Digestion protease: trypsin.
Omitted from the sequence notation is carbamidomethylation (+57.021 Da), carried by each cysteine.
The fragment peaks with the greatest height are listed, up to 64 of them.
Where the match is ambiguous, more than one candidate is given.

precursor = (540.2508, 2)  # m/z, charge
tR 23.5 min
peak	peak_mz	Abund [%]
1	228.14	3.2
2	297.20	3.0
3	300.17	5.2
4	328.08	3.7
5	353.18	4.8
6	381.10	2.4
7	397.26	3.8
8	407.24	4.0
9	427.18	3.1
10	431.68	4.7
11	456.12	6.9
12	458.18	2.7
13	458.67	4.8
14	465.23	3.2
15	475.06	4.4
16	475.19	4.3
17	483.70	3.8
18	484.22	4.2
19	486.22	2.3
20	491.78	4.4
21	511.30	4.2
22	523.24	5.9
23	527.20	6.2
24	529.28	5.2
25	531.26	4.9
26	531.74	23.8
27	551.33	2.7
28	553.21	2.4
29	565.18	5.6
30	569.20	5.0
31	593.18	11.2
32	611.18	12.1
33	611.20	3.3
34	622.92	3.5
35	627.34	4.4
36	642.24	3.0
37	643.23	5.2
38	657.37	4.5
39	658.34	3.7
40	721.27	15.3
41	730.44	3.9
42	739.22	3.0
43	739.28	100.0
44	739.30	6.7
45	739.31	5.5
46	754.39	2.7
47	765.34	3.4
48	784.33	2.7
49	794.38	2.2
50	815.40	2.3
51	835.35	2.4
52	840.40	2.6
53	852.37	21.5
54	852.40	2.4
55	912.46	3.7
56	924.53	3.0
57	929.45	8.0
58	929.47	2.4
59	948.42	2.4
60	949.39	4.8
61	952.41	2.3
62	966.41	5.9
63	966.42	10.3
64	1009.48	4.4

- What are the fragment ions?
  y3 at 527.20 | y4 at 642.24 | y5 at 739.28 | y6 at 852.37 | y7 at 966.41 | y7^2 at 483.70 | b2 at 228.14 | y5-H2O at 721.27 | y6-NH3 at 835.35 | y7-NH3 at 949.39 | y7-NH3^2 at 475.19 | parent-NH3^2 at 531.74 | internal Y(+79.97)H at 381.10 | internal PDY(+79.97) at 456.12 | internal LPDY(+79.97) at 569.20 | internal PDY(+79.97)H at 593.18

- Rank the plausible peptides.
  LNLPDY(+79.97)HK
Posterior probability: 99%

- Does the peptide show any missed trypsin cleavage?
  Missed sites: 0.

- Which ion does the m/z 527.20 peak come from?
  The peak at m/z 527.20 comes from y3, that is, the last 3 residues (YHK), charge 1+.